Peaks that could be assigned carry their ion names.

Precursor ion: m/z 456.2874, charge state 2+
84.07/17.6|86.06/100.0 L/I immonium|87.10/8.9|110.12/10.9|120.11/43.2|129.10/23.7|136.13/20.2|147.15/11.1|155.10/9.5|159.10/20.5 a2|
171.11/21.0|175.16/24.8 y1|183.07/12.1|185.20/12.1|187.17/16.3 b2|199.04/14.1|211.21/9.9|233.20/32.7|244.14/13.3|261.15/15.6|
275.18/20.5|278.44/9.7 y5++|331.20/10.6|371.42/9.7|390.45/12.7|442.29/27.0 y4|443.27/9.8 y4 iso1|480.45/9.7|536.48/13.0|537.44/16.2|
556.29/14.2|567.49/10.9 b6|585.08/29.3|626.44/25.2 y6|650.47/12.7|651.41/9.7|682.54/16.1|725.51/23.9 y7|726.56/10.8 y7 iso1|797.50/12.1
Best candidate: SVVALPVAR
Match probability: 0.99
Modified residues: none | Calculated monoisotopic mass: 910.5600 Da | Precursor error: +0.3 ppm | Backbone bonds with an ion: 6 of 8 | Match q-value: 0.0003 | Source protein: ELM2 domain-containing protein (TGME49_275680, A0A125YID4) | Location: 460-468 | Neutral mass: 910.560 Da | Stretches of unproven order: S1-V2, V7-A8

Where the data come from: Biological source: Toxoplasma gondii. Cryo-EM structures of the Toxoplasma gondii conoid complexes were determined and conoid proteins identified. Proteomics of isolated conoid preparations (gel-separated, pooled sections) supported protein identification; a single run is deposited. Proteins were cut into peptides with trypsin. The measurements were made on Orbitrap Eclipse. Fragment m/z values are accurate only to about 0.5.